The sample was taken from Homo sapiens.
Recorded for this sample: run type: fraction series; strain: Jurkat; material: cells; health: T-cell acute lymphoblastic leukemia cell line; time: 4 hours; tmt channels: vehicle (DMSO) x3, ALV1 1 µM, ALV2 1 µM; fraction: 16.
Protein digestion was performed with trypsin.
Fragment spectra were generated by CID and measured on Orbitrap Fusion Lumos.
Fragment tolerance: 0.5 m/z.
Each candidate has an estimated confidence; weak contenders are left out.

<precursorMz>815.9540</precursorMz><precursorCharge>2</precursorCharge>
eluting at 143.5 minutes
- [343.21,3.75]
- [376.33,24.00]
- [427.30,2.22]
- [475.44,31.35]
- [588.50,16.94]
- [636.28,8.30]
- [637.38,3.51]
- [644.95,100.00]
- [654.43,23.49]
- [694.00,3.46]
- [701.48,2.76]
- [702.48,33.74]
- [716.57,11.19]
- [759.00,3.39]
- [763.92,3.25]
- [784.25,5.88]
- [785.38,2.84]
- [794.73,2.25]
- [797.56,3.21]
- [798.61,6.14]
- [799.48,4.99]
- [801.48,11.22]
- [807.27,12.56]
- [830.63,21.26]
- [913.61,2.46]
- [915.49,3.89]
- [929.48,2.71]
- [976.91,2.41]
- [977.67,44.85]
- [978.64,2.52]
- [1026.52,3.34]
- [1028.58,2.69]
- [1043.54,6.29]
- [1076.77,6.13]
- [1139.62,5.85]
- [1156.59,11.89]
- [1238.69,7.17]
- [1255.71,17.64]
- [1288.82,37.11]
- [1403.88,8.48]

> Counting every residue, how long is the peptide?
12 residues in total.

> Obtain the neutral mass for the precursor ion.
Result 1629.893 Da; calc: (m/z − 1.00728) × 2.

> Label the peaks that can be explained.
y1 +K(+229.16) at 376.33 | y2 +V at 475.44 | y3 +I at 588.50 | y4 +Q at 716.57 | y5 +N at 830.63 | y6 +F at 977.67 | y7 +V at 1076.77 | y9 +PD at 1288.82 | y9²⁺ at 644.95 | y10 +D at 1403.88 | y10²⁺ at 702.48 | y11²⁺ +L at 759.00 | b3 +NLD at 343.21 | b6 +PDV at 654.43 | b7 +F at 801.48 | b8 +N at 915.49 | b9 +Q at 1043.54 | b10 +I at 1156.59 | b11 +V at 1255.71 | b6-H2O at 636.28 | b9-NH3 at 1026.52 | b10-NH3 at 1139.62 | b11-NH3 at 1238.69 | precursor-H2O²⁺ at 807.27 | y6 iso1 at 978.64

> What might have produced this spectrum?
NLDPDVFNQIVK(+229.16)
Match probability: 99%

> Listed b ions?
b3, b6, b7, b8, b9, b10 and b11.

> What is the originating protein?
RNA polymerase II-associated protein 3 (RPAP3, Q9H6T3), residues 585 to 596.